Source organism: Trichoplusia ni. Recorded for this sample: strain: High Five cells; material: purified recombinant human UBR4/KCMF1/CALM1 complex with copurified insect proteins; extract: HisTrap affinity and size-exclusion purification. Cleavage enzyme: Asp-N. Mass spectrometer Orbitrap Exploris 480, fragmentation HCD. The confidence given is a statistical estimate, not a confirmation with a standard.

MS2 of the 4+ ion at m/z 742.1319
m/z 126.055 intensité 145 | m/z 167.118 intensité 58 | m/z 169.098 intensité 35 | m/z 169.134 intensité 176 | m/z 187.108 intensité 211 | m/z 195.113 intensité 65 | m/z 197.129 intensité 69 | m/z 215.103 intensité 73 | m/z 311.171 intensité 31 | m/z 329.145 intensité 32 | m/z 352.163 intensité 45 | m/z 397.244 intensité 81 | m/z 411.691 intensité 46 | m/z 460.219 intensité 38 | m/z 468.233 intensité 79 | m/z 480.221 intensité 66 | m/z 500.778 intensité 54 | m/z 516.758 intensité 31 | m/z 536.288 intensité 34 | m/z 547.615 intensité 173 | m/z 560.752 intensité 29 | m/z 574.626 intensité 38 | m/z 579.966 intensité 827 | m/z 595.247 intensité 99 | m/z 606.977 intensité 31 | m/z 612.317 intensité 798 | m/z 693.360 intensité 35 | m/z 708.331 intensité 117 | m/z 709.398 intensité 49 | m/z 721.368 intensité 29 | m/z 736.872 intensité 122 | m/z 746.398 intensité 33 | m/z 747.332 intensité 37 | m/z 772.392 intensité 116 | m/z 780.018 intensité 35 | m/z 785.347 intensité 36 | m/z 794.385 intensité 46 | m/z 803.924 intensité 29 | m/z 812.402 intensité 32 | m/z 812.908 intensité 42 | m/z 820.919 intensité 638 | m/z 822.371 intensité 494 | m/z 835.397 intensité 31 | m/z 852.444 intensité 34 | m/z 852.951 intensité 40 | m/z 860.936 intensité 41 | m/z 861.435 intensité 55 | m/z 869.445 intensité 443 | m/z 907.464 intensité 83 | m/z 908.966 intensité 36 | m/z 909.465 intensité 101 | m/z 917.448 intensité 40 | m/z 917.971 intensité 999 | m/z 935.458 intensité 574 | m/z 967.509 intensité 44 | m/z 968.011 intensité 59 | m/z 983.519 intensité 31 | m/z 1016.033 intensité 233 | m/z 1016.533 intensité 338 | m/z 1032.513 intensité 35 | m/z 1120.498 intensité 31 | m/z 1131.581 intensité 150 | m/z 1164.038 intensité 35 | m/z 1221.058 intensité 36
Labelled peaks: 500.78 -> y8++; 693.36 -> y12++; 736.87 -> y13++ +S; 772.39 -> y14++ +A; 820.92 -> y15++ +P; 547.62 -> y15+++; 869.45 -> y16++ +P; 579.97 -> y16+++; 917.97 -> y17++ +P; 612.32 -> y17+++; 967.51 -> y18++ +V; 1016.03 -> y19++ +P; 215.10 -> b2 +DV; 352.16 -> b3 +H; 480.22 -> b4 +Q; 595.25 -> b5 +D; 708.33 -> b6 +L; 822.37 -> b7 +N; 411.69 -> b7++; 935.46 -> b8 +I; 468.23 -> b8++; 1032.51 -> b9 +P; 516.76 -> b9++; 1131.58 -> b10 +V; 983.52 -> y8-NH3; 812.40 -> y15-NH3++; 860.94 -> y16-NH3++; 908.97 -> y17-H2O++; 909.47 -> y17-NH3++; 917.45 -> b8-H2O; 187.11 -> a2; 794.39 -> a7; 907.46 -> a8; 167.12 -> int. PP-CO; 169.10 -> int. PA; 169.13 -> int. PV-CO; 195.11 -> int. PP; 197.13 -> int. PV; 812.91 -> y15-NH3++ M+1; 861.44 -> y16-NH3++ M+1; 968.01 -> y18++ M+1; 1016.53 -> y19++ M+1
Rank 1: DVHQDLNIPVPPPASAANEPNAKRQRM (high)
PTMs: none
Molecular formula: C126H205N41O40S
Error: -0.1 ppm
Backbone bonds with an ion: 15 of 26
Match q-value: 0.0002
Protein match: Proteasome activator complex subunit 3 isoform X1 (LOC113498463, A0A7E5W0X8)
Organism: Trichoplusia ni
Precursor neutral mass: 2964.498 Da
Order taken from the database: D1-V2, A16-E19, P20-M27